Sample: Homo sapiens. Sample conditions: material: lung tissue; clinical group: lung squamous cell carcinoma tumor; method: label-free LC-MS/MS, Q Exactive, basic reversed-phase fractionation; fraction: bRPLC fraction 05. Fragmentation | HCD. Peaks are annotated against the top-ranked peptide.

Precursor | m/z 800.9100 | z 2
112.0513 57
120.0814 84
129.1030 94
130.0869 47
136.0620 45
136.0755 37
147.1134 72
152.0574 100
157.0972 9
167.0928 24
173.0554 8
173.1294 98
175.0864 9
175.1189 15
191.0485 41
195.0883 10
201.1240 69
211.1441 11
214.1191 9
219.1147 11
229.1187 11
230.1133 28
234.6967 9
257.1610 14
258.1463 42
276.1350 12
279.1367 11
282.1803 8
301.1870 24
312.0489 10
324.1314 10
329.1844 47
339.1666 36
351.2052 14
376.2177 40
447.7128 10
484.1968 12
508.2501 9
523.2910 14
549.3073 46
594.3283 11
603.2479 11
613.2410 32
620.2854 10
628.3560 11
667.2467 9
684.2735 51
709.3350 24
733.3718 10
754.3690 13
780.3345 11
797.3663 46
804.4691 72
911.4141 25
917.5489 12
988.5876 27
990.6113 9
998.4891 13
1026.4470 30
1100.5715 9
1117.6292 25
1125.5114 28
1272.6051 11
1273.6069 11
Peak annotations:
* 147.1134 = y1
* 376.2177 = y3
* 523.2910 = y4
* 594.3283 = y5
* 804.4691 = y7
* 917.5489 = y8
* 988.5876 = y9
* 1117.6292 = y10
* 191.0485 = b1
* 484.1968 = b4
* 613.2410 = b5
* 684.2735 = b6
* 797.3663 = b7
* 447.7128 = b8^2
* 129.1030 = y1-H2O
* 130.0869 = y1-NH3
* 257.1610 = y2-H2O
* 258.1463 = y2-NH3
* 620.2854 = b6-CH4SO
* 282.1803 = int. ALP
* 324.1314 = int. GHE
* 120.0814 = imm(F)
Likeliest peptide: (+43.01)-M(+15.99)VGHEALPLAFTQK, 99%
PTMs: carbamylation on the N-terminus and oxidation on M1
Molecular formula: C71H113N19O21S
Monoisotopic mass: 1599.8079 Da
Error: -1.5 ppm
Bond coverage: 10 of 13